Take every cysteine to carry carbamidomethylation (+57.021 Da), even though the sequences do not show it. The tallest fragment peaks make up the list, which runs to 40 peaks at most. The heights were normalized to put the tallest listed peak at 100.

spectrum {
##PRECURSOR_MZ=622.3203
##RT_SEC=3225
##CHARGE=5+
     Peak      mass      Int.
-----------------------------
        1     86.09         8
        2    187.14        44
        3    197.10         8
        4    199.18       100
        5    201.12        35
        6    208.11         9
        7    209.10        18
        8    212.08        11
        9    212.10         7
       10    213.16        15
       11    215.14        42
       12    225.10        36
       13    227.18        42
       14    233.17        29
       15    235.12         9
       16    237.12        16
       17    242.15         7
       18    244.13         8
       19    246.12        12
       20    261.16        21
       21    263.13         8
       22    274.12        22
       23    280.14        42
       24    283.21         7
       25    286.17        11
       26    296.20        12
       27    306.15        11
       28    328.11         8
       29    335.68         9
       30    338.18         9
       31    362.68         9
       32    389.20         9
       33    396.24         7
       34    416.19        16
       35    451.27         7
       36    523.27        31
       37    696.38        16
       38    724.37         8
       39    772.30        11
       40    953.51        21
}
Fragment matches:
199.18  a2
227.18  b2
244.13  y2-H2O
280.14  internal AAH
286.17  internal TLA
296.20  b3-H2O
306.15  b5++
328.11  internal PDD
335.68  y6++
451.27  b4
724.37  b6
953.51  y9
Sequences that fit:
  LLSHCLLVTLAAHHPDDFNPSVHASLDK [60%]
Neutral mass: 3106.565 Da

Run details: The sample: extract: tryptic peptide digest. The digest was prepared with trypsin. Spectra were acquired on timsTOF HT.